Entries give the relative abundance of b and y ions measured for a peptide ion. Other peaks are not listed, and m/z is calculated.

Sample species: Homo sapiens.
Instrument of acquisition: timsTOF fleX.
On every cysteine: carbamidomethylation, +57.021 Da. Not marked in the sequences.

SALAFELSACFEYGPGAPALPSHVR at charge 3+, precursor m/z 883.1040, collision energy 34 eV
272.160, 19 (b3)
343.198, 42 (b4)
411.246, 47 (y3)
438.756, 47 (y8++)
474.275, 54 (y9++)
490.266, 58 (b5)
551.312, 100 (y11++)
579.823, 79 (y12++)
595.331, 55 (y5)
619.309, 70 (b6)
661.354, 15 (y13++)
708.415, 33 (y6)
732.393, 48 (b7)
799.410, 22 (y15++)
819.425, 10 (b8)
876.505, 34 (y8)
879.425, 45 (y16++)
890.462, 23 (b9)
914.944, 59 (y17++)
958.460, 54 (y18++)
1004.564, 39 (y10)
1015.002, 53 (y19++)
1079.523, 44 (y20++)
1101.616, 27 (y11)
1153.057, 54 (y21++)
1158.638, 36 (y12)
1188.576, 59 (y22++)
1197.561, 15 (b11)
1245.118, 58 (y23++)
1321.701, 16 (y13)
1489.667, 29 (b13)

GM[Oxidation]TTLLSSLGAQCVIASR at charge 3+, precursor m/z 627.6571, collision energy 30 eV
333.188, 67 (y3)
407.159, 85 (b4)
446.272, 59 (y4)
452.737, 84 (y8++)
481.248, 75 (y9++)
520.244, 58 (b5)
537.790, 50 (y10++)
545.341, 43 (y5)
581.306, 58 (y11++)
624.822, 56 (y12++)
633.328, 32 (b6)
705.371, 100 (y6)
720.360, 45 (b7)
807.392, 20 (b8)
833.430, 88 (y7)
904.467, 59 (y8)
920.476, 17 (b9)
961.488, 47 (y9)
977.497, 40 (b10)
1074.572, 64 (y10)
1248.636, 21 (y12)

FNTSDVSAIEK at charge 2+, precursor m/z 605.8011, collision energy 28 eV
262.119, 69 (b2)
276.155, 45 (y2)
460.277, 67 (y4)
547.309, 44 (y5)
646.377, 22 (y6)
664.294, 18 (b6)
751.326, 25 (b7)
761.404, 42 (y7)
822.363, 54 (b8)
848.436, 35 (y8)
949.484, 100 (y9)
1063.527, 38 (y10)

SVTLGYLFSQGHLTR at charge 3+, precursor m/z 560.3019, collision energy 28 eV
399.714, 61 (y7++)
473.249, 88 (y8++)
526.310, 47 (y4)
529.791, 65 (y9++)
583.331, 67 (y5)
611.322, 8 (y10++)
639.833, 100 (y11++)
696.375, 57 (y12++)
711.390, 17 (y6)
746.899, 37 (y13++)
798.422, 35 (y7)
945.490, 33 (y8)
968.509, 28 (b9)
1058.574, 29 (y9)
1153.589, 22 (b11)
1221.637, 11 (y10)

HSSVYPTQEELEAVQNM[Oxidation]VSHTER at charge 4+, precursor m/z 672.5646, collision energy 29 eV
336.161, 48 (b6++)
405.209, 41 (y3)
411.199, 34 (b4)
495.227, 100 (y8++)
515.235, 47 (b9++)
542.268, 17 (y4)
559.256, 7 (y9++)
574.262, 36 (b5)
579.757, 51 (b10++)
608.791, 82 (y10++)
629.300, 17 (y5)
636.299, 39 (b11++)
644.309, 28 (y11++)
671.315, 8 (b6)
700.820, 40 (b12++)
708.830, 33 (y12++)
765.372, 44 (y13++)
772.362, 40 (b7)
829.894, 50 (y14++)
894.415, 30 (y15++)
900.421, 34 (b8)
958.444, 49 (y16++)
989.447, 29 (y8)
1008.968, 34 (y17++)
1073.491, 24 (b19++)
1117.505, 20 (y9)
1158.506, 22 (b10)
1216.574, 13 (y10)

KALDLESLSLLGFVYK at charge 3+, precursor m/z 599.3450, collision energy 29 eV
310.176, 61 (y2)
409.245, 11 (y3)
428.250, 42 (b4)
479.266, 75 (b9++)
541.334, 47 (b5)
556.313, 71 (y4)
613.334, 95 (y5)
620.861, 45 (b12++)
670.377, 62 (b6)
726.419, 100 (y6)
757.409, 67 (b7)
839.503, 22 (y7)
870.493, 58 (b8)
926.535, 55 (y8)
957.525, 61 (b9)
1039.619, 66 (y9)
1070.609, 75 (b10)

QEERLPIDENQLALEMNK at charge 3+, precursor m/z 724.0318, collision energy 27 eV
392.196, 44 (y3)
521.239, 17 (y4)
543.252, 52 (b4)
555.775, 92 (b9++)
595.298, 76 (y10++)
612.796, 47 (b10++)
634.323, 37 (y5)
656.336, 50 (b5)
676.826, 10 (b11++)
705.360, 82 (y6)
733.368, 69 (b12++)
757.880, 62 (y13++)
814.422, 39 (y14++)
818.444, 62 (y7)
825.428, 100 (b14++)
866.473, 47 (b7)
889.950, 58 (b15++)
946.503, 9 (y8)
955.470, 76 (b16++)
956.993, 30 (y16++)
981.500, 24 (b8)
1060.546, 37 (y9)
1224.585, 29 (b10)

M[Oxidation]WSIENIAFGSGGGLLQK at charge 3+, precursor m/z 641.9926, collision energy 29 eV
421.154, 18 (b3)
482.267, 61 (y10++)
534.238, 10 (b4)
558.361, 21 (y5)
615.382, 21 (y6)
663.281, 25 (b5)
672.404, 36 (y7)
759.436, 30 (y8)
777.324, 100 (b6)
816.457, 73 (y9)
890.408, 27 (b7)
961.445, 24 (b8)
963.526, 57 (y10)
1034.563, 25 (y11)
1147.647, 26 (y12)